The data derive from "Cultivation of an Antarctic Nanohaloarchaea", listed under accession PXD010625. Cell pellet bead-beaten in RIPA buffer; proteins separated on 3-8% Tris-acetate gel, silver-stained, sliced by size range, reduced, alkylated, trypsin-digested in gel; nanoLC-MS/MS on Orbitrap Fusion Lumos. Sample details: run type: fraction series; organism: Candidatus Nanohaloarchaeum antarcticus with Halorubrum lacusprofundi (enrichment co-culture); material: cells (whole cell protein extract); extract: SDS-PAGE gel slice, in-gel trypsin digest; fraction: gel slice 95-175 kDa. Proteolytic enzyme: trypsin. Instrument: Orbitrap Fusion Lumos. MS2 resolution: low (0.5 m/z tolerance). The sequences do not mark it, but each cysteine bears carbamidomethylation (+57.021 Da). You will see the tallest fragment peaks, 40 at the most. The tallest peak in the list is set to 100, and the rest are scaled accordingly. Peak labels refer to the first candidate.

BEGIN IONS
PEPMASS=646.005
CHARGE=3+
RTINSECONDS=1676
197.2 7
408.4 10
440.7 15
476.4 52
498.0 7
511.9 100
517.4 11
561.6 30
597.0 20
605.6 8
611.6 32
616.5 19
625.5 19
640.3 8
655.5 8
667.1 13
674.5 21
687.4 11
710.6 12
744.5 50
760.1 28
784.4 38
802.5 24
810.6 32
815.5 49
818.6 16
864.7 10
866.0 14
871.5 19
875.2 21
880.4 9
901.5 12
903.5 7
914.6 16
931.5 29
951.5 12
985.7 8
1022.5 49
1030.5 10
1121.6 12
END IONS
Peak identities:
511.9  b10²⁺
476.4  b9²⁺
744.5  y8
815.5  y9
1022.5  b10
561.6  b11²⁺
597.0  b12²⁺
625.5  b13²⁺
616.5  y6 or b13-H2O²⁺
914.6  y10
440.7  b8²⁺
951.5  b9
1121.6  b11
710.6  b15²⁺
517.4  y5
687.4  y7
408.4  y9²⁺
864.7  y18²⁺
880.4  b8
640.3  precursor-H2O³⁺
985.7  y11
605.6  y14-NH3²⁺
498.0  b16³⁺
Peptide matches:
#1 AHDDRDVAAAVAGAVANKGK (confidence 99%)
Elemental formula: C80H134N28O28
Bond coverage: 9 of 19
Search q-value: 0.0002
Order not shown by the fragments: A1-H2, D3-A8, A14-V15, N17-K20